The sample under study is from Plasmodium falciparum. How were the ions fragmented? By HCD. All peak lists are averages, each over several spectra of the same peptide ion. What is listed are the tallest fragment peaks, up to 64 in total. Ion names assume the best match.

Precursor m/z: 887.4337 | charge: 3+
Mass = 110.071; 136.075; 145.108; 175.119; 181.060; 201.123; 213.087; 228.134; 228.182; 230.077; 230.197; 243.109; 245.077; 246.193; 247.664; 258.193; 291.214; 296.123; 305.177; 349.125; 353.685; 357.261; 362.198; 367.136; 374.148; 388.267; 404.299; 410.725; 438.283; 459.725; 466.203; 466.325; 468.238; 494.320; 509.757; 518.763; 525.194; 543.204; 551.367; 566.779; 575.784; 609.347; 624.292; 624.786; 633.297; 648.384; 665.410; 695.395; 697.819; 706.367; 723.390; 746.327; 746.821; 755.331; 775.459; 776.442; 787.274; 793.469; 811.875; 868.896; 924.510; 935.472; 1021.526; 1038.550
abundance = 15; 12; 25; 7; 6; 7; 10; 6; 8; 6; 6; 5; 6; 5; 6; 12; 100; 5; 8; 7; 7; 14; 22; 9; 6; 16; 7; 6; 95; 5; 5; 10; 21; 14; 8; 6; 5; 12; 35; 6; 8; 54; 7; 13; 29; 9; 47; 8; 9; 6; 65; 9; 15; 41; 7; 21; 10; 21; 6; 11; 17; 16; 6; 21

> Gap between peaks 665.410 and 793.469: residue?
The interval measures 128.059 and matches glutamine (Q), residue mass 128.059.

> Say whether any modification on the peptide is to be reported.
Yes. Modification list: an iTRAQ 4-plex tag on the N-terminus and an iTRAQ 4-plex tag on K20.

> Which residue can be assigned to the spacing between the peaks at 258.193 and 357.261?
For a gap of 99.068, the match is valine (V), with residue mass 99.068.

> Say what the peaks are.
y1 at 291.21; y2 at 438.28; y3 at 551.37; y4 at 665.41; y5 at 793.47; y6 at 924.51; y7 at 1038.55; b1 at 258.19; b2 at 357.26; b3 at 494.32; b3++ at 247.66; b4 at 609.35; b4++ at 305.18; b5 at 723.39; b5++ at 362.20; b6++ at 410.73; b7 at 935.47; b7++ at 468.24; b8++ at 518.76; b9++ at 575.78; b10++ at 633.30; b11++ at 697.82; b12++ at 755.33; b13++ at 811.88; b14++ at 868.90; y4-NH3 at 648.38; y5-NH3 at 776.44; y7-NH3 at 1021.53; b5-NH3 at 706.37; b5-NH3++ at 353.69; b7-NH3++ at 459.73; b8-H2O++ at 509.76; b9-H2O++ at 566.78; b10-H2O++ at 624.29; b10-NH3++ at 624.79; b12-H2O++ at 746.33; b12-NH3++ at 746.82; a1 at 230.20; a3 at 466.33; a5 at 695.40; internal PD at 213.09; internal IN at 228.13; internal DN at 230.08; internal QN at 243.11; internal DE at 245.08; internal HDN at 367.14; internal NMQ at 374.15; internal VHDN at 466.20; internal PDTND at 543.20; immonium H at 110.07; tag ion at 145.11

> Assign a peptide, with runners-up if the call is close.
{"(+144.10)-IVHDNPDTNDEDINMQNLFK(+144.10)": "very strong"}

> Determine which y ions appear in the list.
y1, y2, y3, y4, y5, y6 and y7.